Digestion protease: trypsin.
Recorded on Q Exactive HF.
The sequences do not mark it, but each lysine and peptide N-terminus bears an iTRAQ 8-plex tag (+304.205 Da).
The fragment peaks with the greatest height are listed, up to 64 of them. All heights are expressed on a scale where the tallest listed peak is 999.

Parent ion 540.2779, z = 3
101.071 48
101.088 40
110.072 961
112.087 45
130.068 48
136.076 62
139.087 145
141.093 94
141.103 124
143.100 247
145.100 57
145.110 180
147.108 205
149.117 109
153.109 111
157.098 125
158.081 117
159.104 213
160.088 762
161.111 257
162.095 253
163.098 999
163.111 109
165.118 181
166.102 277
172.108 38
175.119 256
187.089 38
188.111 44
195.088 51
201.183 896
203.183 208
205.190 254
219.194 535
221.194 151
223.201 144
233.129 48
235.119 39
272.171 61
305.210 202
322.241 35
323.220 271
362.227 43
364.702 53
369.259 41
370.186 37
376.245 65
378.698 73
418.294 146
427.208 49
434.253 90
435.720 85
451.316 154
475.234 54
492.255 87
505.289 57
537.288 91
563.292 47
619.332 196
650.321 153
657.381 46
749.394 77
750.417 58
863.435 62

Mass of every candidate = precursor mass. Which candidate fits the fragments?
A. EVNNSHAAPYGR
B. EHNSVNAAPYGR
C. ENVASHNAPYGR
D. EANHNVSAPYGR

Pick D, EANHNVSAPYGR. Matched fragment ions of the b and y series: 4 for A, 4 for B, 4 for C and 11 for D.

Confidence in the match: high
Fragment assignments:
mz,ion
110.072,H immonium
112.087,R-17 immonium
136.076,Y immonium
175.119,y1
305.210,tag ion
370.186,b4-17^2
378.698,b4^2
427.208,b5-17^2
434.253,b1
435.720,b5^2
492.255,y4
505.289,b2
563.292,y5
619.332,b3
650.321,y6
749.394,y7
863.435,y8